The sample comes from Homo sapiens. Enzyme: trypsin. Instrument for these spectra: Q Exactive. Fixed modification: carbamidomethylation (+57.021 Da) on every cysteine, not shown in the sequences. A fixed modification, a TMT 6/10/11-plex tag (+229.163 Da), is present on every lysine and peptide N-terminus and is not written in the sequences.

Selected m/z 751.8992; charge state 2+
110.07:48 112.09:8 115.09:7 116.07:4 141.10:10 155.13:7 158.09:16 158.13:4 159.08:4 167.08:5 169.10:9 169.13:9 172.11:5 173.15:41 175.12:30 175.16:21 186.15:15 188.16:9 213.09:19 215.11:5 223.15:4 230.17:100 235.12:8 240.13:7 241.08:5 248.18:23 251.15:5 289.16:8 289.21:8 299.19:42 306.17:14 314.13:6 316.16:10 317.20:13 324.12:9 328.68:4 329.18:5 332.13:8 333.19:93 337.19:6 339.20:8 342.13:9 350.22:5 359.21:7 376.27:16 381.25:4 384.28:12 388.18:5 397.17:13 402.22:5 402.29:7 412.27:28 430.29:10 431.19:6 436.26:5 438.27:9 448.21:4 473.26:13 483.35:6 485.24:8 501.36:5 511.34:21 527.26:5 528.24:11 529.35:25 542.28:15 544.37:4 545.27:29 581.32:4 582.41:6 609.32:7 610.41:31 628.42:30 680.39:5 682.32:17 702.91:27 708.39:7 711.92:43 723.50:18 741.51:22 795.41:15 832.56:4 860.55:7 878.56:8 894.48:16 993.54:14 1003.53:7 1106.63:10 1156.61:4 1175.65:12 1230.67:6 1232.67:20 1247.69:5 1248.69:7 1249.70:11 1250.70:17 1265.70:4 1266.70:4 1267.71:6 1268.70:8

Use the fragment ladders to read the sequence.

At charge 2+, a precursor m/z of 751.8992 gives a neutral mass of 1501.784 Da.

y ladder (C-terminus first), start = water + proton (19.018):
y1 175.12: +156.10 = R
y3 333.19: +158.07 = maybe A + S, or G + T; order not shown
y4 448.21: +115.02 = D
y5 545.27: +97.06 = P
y6 682.32: +137.05 = H
y7 795.41: +113.09 = L/I
y8 894.48: +99.07 = V
y9 993.54: +99.06 = V
y10 1106.63: +113.09 = L/I
From the last y ion up to MH+: 396.16 = S(+79.97) with the terminal +229.16

b series, N-terminal residue first, counted from a proton (1.007):
b1 397.17: +396.16 = S(+79.97) with the terminal +229.16
b3 609.32: +212.15 = maybe L/I + V; order not shown
b4 708.39: +99.07 = V

From these steps alone: S[Phospho]LVVLHPD(158.07 Da)R. Read L as L or I.

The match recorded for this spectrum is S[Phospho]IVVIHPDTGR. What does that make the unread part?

- TG: calculated 158.069, observed 158.07
The whole peptide comes to 1501.786 Da, against 1501.784 measured.

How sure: high
Annotation:
intact tag	230.17
y(3)+	333.19
imm(H)	110.07
b(4)-H3PO4+	610.41
y(1)+	175.12
y(5)+	545.27
b(2)-H3PO4+	412.27
precursor-H3PO4++	702.91
b(3)-H3PO4+	511.34
b(5)-H3PO4+	723.50
y(6)+	682.32
y(8)+	894.48
y(1)-NH3+	158.09
y(7)+	795.41
y(9)+	993.54
b(1)+	397.17
y(5)-NH3+	528.24
y(10)+	1106.63
y(3)-NH3+	316.16
imm(R-NH3)	112.09
b(6)-H3PO4+	860.55
b(3)+	609.32
b(4)+	708.39
y(4)-NH3+	431.19
internal PDT	314.13
y(2)-NH3+	215.11
y(5)-H2O+	527.26
a(4)+	680.39
internal VIH	350.22
y(4)+	448.21
a(3)+	581.32